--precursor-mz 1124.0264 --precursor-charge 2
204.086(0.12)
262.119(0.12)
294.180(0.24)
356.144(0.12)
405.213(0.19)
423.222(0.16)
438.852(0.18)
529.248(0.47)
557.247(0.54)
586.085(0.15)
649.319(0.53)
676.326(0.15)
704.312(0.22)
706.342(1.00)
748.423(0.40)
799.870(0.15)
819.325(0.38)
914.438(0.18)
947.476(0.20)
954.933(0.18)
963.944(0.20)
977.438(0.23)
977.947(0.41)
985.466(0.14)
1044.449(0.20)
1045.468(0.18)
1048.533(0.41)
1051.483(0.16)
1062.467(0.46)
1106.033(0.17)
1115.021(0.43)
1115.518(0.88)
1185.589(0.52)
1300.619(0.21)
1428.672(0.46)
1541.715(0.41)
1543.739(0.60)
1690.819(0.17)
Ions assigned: {"262.119": "internal-FN", "294.180": "y2", "356.144": "internal-PEE", "405.213": "y3-H2O", "423.222": "y3", "529.248": "a5", "557.247": "b5", "649.319": "y5", "704.312": "b6", "706.342": "y6", "799.870": "b15++", "914.438": "y16++", "947.476": "y9", "977.438": "b18++", "977.947": "b18++ 13C", "1044.449": "b9-H2O", "1048.533": "y10", "1062.467": "b9", "1115.021": "parent-H2O++", "1115.518": "parent-NH3++", "1185.589": "y11", "1300.619": "y12", "1541.715": "b14", "1543.739": "y14", "1690.819": "y15"}
Best hit: ASFNHFDKDHTGALGPEEFK (0.99)
Modifications: none
Formula: C101H143N27O32
Calculated monoisotopic mass: 2246.0392 Da
Error: -0.4 ppm
Matched intensity: 76%
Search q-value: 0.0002
Measured neutral mass: 2246.038 Da

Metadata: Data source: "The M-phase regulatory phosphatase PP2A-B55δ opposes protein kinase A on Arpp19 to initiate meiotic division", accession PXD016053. Species of origin: Xenopus laevis. The study asks which phosphatase dephosphorylates Arpp19 at serine 109 to release Xenopus oocytes from prophase arrest in response to progesterone, and identifies PP2A-B55δ. Proteomic analysis by LC-MS/MS was used in support of this work. Protease used: trypsin. Spectra from Q Exactive Plus.